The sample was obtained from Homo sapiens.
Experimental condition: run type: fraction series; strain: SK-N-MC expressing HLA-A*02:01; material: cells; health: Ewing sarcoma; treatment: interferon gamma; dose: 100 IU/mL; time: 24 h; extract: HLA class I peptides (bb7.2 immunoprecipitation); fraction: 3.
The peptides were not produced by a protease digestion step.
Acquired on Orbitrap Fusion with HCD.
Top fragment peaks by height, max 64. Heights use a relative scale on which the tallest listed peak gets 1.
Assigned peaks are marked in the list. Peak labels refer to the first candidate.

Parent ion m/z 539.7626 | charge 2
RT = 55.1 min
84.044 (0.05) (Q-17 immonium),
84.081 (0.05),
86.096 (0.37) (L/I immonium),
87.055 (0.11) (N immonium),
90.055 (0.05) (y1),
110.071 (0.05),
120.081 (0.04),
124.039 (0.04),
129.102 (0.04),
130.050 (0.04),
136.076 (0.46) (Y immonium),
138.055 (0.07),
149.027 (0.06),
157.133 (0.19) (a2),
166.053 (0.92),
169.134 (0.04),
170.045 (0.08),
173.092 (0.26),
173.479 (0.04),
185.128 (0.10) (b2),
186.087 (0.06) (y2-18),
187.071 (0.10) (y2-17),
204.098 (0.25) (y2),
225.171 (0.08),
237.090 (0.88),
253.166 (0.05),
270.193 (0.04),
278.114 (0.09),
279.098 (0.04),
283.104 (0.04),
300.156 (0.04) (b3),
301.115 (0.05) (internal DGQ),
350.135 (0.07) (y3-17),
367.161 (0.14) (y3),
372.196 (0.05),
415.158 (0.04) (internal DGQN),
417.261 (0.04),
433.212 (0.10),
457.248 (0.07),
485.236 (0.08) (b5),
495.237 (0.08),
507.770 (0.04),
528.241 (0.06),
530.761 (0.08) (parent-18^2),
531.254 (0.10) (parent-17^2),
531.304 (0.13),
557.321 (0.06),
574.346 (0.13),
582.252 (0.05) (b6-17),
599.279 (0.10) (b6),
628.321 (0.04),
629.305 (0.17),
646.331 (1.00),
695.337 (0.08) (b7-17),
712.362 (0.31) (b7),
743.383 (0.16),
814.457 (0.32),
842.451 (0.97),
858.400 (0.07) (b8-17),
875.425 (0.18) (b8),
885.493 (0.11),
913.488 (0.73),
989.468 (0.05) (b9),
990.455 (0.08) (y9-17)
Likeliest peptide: ALDGQNIYNA
Estimated confidence: 99%
Chemical formula: C46H71N13O17
Explained intensity: 31%
Bond coverage: 7 of 9
Measured neutral mass: 1077.511 Da
Order not fixed by the main ion series: A1-L2, G4-Q5
Probable second peptide in the scan: RLFNDPVAM(ox) (2+, m/z 539.77): y1 = 166.053, y2 = 237.090, b2 = 270.193, b3 = 417.261, y4 = 433.212, b4 = 531.304, b5 = 646.331, b6 = 743.383, b7 = 842.451, b8 = 913.488